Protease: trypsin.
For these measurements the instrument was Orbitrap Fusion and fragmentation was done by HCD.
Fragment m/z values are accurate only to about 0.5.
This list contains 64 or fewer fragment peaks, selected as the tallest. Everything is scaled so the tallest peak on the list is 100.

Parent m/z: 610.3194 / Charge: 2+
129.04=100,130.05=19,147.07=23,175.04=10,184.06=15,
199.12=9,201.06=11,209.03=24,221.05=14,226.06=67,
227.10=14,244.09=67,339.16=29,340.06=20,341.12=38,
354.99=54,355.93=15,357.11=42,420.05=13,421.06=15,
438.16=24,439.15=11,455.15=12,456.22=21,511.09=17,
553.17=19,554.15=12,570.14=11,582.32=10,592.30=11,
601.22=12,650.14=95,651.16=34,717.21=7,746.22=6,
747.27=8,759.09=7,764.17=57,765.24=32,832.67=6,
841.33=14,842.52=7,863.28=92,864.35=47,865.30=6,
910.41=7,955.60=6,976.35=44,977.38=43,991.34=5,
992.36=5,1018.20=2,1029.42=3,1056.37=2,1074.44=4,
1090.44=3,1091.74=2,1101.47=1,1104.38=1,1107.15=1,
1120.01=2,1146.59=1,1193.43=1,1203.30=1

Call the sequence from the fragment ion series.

Precursor neutral mass is 1218.624 Da (m/z 610.3194, charge state 2+).

y ladder, starting at 19.018 for water plus a proton, read from the C-terminus:
y1 147.07: +128.05 = K/Q
y? 553.17: +406.10 = residues not identified by this step
y? 650.14: +96.97 = P
y? 764.17: +114.03 = N
y? 863.28: +99.11 = V
y? 976.35: +113.07 = L/I
Remainder from the last y ion to MH+: 243.28 = perhaps D + K/Q, or E + N, or G + W, or R + S (order unknown)

Take a proton (1.007) as the start and read the b series from the N-terminus:
b2 244.09: +243.08 = perhaps D + K/Q, or E + N, or G + W, or R + S (order unknown)
b3 357.11: +113.02 = L/I
b4 456.22: +99.11 = V
b5 570.14: +113.92 = N
b? 910.41: +340.27 = residues not identified by this step
Step from the final b ion to the whole peptide (MH+ - H2O): 291.21 = perhaps K/Q + Y (order unknown)

b 910.41 plus y 553.17 differs from the neutral mass plus two protons by 242.94 = perhaps D + K/Q, or E + N, or G + W, or R + S (order unknown)
b 910.41 plus y 147.07 differs from the neutral mass plus two protons by 163.16 = Y

Together the steps give {243.08}LVNP{242.94}Y(K/Q), with each open stretch written as its mass. Read L as L or I.

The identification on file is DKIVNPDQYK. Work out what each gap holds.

243.08 = DK (calculated 243.122)
242.94 = DQ (calculated 243.086)
Total: 1218.624 Da calculated, 1218.624 Da from the precursor.

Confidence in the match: 0.99
Annotated peaks:
147.07,y1
553.17,y4
650.14,y5
764.17,y6
863.28,y7
976.35,y8
244.09,b2
357.11,b3
456.22,b4
570.14,b5
910.41,b8
129.04,y1-H2O
420.05,y3-H2O
421.06,y3-NH3
746.22,y6-H2O
747.27,y6-NH3
226.06,b2-H2O
339.16,b3-H2O
1056.37,b9-NH3
438.16,y3 or b4-H2O
601.22,p-H2O++
651.16,y5 isotope
765.24,y6 isotope
864.35,y7 isotope